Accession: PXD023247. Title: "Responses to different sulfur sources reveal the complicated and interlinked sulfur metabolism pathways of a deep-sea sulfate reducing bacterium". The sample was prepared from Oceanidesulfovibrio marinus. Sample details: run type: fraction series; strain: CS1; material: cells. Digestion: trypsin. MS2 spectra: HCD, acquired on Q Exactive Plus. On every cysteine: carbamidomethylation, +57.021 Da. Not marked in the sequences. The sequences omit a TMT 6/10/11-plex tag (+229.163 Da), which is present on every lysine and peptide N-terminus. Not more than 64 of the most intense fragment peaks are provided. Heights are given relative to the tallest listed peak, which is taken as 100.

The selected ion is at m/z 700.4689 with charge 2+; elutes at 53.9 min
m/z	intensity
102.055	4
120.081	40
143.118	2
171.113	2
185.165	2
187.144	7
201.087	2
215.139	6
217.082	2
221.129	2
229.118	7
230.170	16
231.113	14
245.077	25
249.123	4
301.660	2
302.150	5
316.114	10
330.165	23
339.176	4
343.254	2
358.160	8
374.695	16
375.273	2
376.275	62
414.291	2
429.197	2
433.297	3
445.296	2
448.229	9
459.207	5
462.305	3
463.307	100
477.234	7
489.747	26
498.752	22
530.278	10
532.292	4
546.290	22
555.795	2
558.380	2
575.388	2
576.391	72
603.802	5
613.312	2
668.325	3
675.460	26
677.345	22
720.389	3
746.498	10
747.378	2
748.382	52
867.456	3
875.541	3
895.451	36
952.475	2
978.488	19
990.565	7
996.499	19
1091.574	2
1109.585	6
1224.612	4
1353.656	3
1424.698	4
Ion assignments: y(1) +K (376.275) | y(2) +G (433.297) | b(1) +L (343.254) | b(2) +A (414.291) | E immonium (102.055) | cleaved tag (230.170)
Plausible peptides:
- LAVVEILGK: 90%
PTMs: only the fixed ones
Calculated monoisotopic mass: 1398.9216 Da
Explained intensity: 11%
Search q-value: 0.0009
Protein match: HEAT repeat domain-containing protein (DQK91_12870, A0A6P1ZFV3)
Position in protein: 532-540
Observed mass: 1398.923 Da
Stretches of unproven order: V3-L7
Looks chimeric with: GENFAFTIDEAVLSK/3 at m/z 700.39, with y(2) (463.307) | b(3) (530.278) | y(3) (576.391) | y(4) (675.460) | b(4) (677.345) | y(5) (746.498) | b(5) (748.382) | y(6) (875.541) | b(6) (895.451) | y(7) (990.565) | b(7) (996.499) | b(8) (1109.585) | b(9) (1224.612) | b(10) (1353.656) | b(11) (1424.698)